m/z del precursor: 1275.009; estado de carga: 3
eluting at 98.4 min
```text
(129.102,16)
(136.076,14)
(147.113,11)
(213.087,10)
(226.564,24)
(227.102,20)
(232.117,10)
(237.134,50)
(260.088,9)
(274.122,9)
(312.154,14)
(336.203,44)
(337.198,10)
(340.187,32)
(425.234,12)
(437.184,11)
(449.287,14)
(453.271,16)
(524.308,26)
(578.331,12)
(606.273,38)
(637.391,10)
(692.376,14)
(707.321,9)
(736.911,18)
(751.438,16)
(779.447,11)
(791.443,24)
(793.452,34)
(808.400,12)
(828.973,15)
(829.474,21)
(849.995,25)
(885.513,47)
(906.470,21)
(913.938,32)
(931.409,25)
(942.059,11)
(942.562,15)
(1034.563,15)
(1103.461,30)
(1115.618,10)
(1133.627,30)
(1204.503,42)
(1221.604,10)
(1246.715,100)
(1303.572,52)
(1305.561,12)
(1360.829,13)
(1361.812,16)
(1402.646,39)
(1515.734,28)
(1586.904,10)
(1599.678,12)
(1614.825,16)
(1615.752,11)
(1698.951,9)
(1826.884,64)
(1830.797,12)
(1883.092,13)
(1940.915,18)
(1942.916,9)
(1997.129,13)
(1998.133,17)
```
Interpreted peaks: 129.102 -> y1-H2O, 147.113 -> y1, 213.087 -> int(PD), 227.102 -> int(PE), 237.134 -> b2, 312.154 -> int(PDV), 336.203 -> b3, 340.187 -> int(IPE), 449.287 -> b4, 453.271 -> int(IPEI), 524.308 -> int(PEILA), 578.331 -> b5, 606.273 -> y5, 637.391 -> int(PEILAL), 692.376 -> b6, 707.321 -> y6, 736.911 -> b13(2+), 791.443 -> b7, 793.452 -> b14(2+), 849.995 -> b15(2+), 885.513 -> b16(2+), 906.470 -> b8, 913.938 -> y17(2+), 931.409 -> y8, 942.059 -> b17(2+), 942.562 -> b17(2+) isotope, 1034.563 -> b9, 1103.461 -> y10, 1115.618 -> b10-H2O, 1133.627 -> b10, 1204.503 -> y11, 1246.715 -> b11, 1303.572 -> y12, 1402.646 -> y13, 1515.734 -> y14, 1698.951 -> b15, 1826.884 -> y17, 1883.092 -> b17, 1940.915 -> y18, 1997.129 -> b18, 1998.133 -> b18 isotope
Suggested sequence: VHVIENVDKVIPEILALNPDVLVVTGDHSTPC(cam)AMK
Assignment confidence: 0.50
Not ruled out: VHVIENVDKVLPEILALNPDVLVVTGDHSTPC(cam)AMK (confidence 0.50)
I/L variants: identical fragment masses.
Precursor neutral mass: 3822.005 Da

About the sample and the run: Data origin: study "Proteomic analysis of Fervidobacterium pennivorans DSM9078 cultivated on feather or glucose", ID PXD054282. Sample: Fervidobacterium pennivorans DSM 9078. Recorded for this sample: strain: DSM 9078; genome: CP003260. The peptides result from digestion with trypsin. Instrument of acquisition: Orbitrap Exploris 480.